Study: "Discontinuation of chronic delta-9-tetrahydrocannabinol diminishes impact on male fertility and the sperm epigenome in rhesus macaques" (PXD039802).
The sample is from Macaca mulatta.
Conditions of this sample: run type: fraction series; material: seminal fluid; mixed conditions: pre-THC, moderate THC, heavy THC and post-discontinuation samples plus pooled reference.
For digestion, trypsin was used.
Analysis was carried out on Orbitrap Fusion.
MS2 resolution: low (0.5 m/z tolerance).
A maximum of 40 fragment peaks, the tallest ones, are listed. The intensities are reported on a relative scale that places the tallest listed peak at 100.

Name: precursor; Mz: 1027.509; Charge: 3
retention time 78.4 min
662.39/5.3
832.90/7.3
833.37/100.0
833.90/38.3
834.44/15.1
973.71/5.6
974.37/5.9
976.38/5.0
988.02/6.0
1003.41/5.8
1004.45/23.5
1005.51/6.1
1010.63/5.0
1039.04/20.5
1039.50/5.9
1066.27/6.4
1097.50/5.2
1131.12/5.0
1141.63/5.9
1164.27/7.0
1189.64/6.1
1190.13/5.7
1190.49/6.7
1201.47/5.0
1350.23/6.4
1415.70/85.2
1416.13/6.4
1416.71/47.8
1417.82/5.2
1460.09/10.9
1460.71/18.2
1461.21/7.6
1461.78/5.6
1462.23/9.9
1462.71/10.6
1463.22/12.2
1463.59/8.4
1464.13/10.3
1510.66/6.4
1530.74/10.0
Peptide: [+304.2071]-C[+57.0215]NFYDNK[+304.2071]DPEC[+57.0215]VTNLQEVAR, good, 90%
Modifications: a TMTpro tag on the N-terminus, carbamidomethylation on C1, a TMTpro tag on K7 and carbamidomethylation on C11
Formula: C119[13C]14H208N32[15N]4O43S2
Calculated monoisotopic mass: 3079.4989 Da
Cleavages seen: 4 of 19
Precursor neutral mass: 3079.505 Da
Residues the ladder does not order: C1-D5, N6-K7, P9-E10, C11-R20
Assigned peaks: 833.37 = b8++, 1004.45 = b5, 1005.51 = b5 iso1, 1039.04 = y15++, 1189.64 = y10, 1415.70 = y12, 1530.74 = y13